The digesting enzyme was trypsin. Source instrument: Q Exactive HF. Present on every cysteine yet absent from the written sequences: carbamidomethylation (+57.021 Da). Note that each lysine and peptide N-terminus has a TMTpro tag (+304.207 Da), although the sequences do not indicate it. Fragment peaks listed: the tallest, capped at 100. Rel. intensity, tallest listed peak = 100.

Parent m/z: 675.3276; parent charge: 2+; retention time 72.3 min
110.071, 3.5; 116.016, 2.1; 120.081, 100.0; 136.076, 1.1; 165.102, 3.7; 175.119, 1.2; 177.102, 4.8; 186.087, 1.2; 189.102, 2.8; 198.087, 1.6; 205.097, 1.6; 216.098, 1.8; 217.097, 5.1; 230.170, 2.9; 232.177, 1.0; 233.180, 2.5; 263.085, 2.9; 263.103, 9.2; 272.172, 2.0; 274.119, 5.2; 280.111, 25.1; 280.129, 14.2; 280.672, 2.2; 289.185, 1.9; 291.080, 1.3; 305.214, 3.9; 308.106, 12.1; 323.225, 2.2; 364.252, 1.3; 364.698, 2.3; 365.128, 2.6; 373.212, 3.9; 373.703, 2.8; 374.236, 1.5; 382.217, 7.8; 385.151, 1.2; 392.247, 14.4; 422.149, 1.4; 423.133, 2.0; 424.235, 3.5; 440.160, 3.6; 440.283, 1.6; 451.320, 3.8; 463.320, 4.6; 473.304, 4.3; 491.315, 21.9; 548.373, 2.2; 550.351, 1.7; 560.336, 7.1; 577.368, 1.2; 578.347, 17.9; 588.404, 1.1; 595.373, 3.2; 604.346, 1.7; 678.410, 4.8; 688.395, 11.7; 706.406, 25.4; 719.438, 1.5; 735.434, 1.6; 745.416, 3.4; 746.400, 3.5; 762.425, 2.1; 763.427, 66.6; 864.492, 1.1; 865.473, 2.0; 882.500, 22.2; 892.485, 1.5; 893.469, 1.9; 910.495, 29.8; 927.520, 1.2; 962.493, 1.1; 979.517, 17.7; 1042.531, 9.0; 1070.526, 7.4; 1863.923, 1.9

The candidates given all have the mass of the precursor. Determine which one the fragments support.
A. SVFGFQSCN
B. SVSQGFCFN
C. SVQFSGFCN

SVSQGFCFN, option B. The b and y ions that match come to 2 for A, 9 for B and 4 for C.

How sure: 99%
Labelled peaks: 120.081 (imm(F)), 177.102 (int GF-CO), 186.087 (int QG), 198.087 (int SQ-H2O), 205.097 (int GF), 216.098 (int SQ), 263.103 (y2-NH3), 280.111 (int FC-CO), 280.129 (y2), 305.214 (cleaved tag), 308.106 (int FC), 364.252 (a1), 365.128 (int GFC), 392.247 (b1), 422.149 (y3-H2O), 423.133 (y3-NH3), 440.160 (y3), 463.320 (a2), 473.304 (b2-H2O), 491.315 (b2), 550.351 (a3), 560.336 (b3-H2O), 578.347 (b3), 678.410 (a4), 688.395 (b4-H2O), 706.406 (b4), 735.434 (a5), 745.416 (b5-H2O), 746.400 (b5-NH3), 763.427 (b5), 882.500 (a6), 892.485 (b6-H2O), 893.469 (b6-NH3), 910.495 (b6), 1042.531 (a7), 1070.526 (b7)